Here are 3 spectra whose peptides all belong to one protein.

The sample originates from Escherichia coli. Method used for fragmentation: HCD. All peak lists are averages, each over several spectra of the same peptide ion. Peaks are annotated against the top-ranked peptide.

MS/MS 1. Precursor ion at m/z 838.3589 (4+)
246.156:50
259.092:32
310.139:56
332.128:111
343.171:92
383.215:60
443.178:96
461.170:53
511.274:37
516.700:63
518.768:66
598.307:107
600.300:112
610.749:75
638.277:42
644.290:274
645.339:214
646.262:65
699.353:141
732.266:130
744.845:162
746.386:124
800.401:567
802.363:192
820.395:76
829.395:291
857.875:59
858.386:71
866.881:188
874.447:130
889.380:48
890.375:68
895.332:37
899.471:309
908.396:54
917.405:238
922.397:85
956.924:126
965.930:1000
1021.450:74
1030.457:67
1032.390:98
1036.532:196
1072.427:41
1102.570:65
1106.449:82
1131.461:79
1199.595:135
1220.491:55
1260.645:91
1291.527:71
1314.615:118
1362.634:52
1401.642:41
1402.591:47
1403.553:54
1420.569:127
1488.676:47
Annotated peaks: 246.16 y2 +AR | 383.22 y3 +H | 511.27 y4 +Q | 598.31 y5 +S | 699.35 y6 +T | 800.40 y7 +T | 899.47 y8 +V | 1036.53 y9 +H | 518.77 y9++ | 1199.60 y10 +Y | 600.30 y10++ | 1314.62 y11 +D | 1401.64 y12 +S | 1488.68 y13 +S | 744.85 y13++ | 802.36 y14++ +D | 866.88 y15++ +E | 917.41 y16++ +T | 965.93 y17++ +P | 644.29 y17+++ | 1030.46 y18++ +E | 332.13 b3 +MAE | 461.17 b4 +E | 890.38 b7 +N(+0.98)KW | 1106.45 b9 +TD | 1220.49 b10 +N | 610.75 b10++ | 1291.53 b11 +A | 646.26 b11++ | 1420.57 b12 +E | 857.88 y15-H2O++ | 908.40 y16-H2O++ | 956.92 y17-H2O++ | 1021.45 y18-H2O++ | 1403.55 b12-NH3 | 259.09 internal EE | 443.18 internal PTED | 858.39 y15-H2O++ 13C
Proposed peptides:
1. MAEEN(+0.98)KWTDNAEPTEDSSDYHVTTSQHAR, 0.90
2. MAEENKWTDN(+0.98)AEPTEDSSDYHVTTSQHAR, 0.10
These differ only in where the modification sits.

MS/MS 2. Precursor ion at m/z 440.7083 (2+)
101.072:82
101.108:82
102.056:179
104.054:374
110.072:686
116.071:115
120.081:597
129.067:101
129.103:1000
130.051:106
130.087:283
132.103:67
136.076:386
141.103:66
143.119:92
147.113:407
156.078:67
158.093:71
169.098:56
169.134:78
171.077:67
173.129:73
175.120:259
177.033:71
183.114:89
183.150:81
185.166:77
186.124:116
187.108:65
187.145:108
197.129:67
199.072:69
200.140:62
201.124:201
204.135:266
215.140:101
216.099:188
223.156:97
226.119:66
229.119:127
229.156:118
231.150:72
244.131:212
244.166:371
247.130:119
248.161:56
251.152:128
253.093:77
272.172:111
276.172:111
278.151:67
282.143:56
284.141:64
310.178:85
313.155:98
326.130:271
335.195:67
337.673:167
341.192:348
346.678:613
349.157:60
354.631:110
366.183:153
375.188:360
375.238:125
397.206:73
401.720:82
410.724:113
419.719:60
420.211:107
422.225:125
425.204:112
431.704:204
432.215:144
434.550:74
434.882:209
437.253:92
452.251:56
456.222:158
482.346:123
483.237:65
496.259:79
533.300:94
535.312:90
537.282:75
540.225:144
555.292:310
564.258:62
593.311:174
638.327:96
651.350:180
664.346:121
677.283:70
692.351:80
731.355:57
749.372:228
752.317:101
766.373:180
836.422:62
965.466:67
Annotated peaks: 147.11 y1 +K | 204.14 y2 +G | 341.19 y3 +H | 456.22 y4 +D | 555.29 y5 +V | 278.15 y5++ | 692.35 y6 +H | 346.68 y6++ | 749.37 y7 +G | 375.19 y7++ | 326.13 b3 +MGH | 540.23 b5 +VD | 677.28 b6 +H | 129.10 y1-H2O | 130.09 y1-NH3 | 186.12 y2-H2O | 187.11 y2-NH3 | 537.28 y5-H2O | 337.67 y6-H2O++ | 731.36 y7-H2O | 366.18 y7-H2O++ | 431.70 prec-H2O++ | 101.11 immonium K | 104.05 immonium M | 110.07 immonium H
Proposed peptides:
1. MGHVDHGK, 0.99

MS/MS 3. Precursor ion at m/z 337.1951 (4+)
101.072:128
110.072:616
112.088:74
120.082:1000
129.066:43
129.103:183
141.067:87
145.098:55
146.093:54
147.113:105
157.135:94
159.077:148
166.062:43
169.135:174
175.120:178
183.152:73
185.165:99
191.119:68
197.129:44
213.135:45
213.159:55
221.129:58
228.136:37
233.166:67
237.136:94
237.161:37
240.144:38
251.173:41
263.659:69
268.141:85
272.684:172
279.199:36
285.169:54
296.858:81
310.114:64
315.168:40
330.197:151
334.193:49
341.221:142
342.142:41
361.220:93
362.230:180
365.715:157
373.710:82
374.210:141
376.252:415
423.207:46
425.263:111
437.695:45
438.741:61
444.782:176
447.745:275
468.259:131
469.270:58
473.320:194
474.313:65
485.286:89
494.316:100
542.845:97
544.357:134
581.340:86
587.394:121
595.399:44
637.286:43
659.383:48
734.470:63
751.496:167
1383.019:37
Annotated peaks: 147.11 y1 +K | 473.32 y4 +GIR | 237.16 y4++ | 544.36 y5 +A | 272.68 y5++ | 659.38 y6 +D | 330.20 y6++ | 365.72 y7++ +A | 213.16 b2 +LV | 341.22 b3 +Q | 129.10 y1-H2O | 185.17 a2 | 101.07 immonium Q | 112.09 immonium R-NH3 | 120.08 immonium F
Proposed peptides:
1. LVQQFADAGIRK, 0.99

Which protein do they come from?
Translation initiation factor IF-2 (infB, P0A705).

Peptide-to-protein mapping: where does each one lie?
LVQQFADAGIRK (20-31), MAEENKWTDNAEPTEDSSDYHVTTSQHAR (209-237), MGHVDHGK (397-404).

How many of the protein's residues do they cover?
In residues: 49 of 890, or 6%.